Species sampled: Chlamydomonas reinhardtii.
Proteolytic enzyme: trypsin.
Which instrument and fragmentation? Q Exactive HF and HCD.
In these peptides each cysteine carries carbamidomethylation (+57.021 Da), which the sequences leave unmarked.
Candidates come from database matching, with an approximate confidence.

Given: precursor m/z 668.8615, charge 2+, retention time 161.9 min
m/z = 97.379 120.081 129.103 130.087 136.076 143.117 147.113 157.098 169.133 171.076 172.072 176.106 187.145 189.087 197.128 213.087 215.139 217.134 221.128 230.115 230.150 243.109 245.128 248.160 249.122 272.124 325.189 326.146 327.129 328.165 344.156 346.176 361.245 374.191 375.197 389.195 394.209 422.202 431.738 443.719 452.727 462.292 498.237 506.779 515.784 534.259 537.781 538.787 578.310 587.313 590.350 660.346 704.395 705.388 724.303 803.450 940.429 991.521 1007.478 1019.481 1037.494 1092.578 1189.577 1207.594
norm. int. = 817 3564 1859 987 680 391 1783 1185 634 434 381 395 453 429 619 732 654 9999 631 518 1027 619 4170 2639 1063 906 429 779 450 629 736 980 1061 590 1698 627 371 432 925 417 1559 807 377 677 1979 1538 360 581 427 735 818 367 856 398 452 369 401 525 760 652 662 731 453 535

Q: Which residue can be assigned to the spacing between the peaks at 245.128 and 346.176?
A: Peak-to-peak difference 101.048; matches threonine (T), residue mass 101.048.

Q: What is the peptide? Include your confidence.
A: PFTSTVNGATLTK (prob. 99%)

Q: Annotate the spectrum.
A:
120.081 Imm-F
129.103 y1-18
130.087 y1-17
147.113 y1
171.076 internal TS-18
172.072 internal NG
187.145 internal TL-28
189.087 internal TS
197.128 internal TL-18
215.139 internal TL
217.134 a2
221.128 internal FT-28
230.115 internal GAT
230.150 y2-18
243.109 internal NGA
245.128 b2
248.160 y2
249.122 internal FT
328.165 b3-18
344.156 internal NGAT
346.176 b3
361.245 y3
462.292 y4
534.259 b5
590.350 y6
660.346 p-17^2
704.395 y7

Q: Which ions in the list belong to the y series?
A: y1, y2, y3, y4, y6 and y7.

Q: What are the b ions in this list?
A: b2, b3 and b5.

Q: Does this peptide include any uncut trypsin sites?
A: Zero missed sites.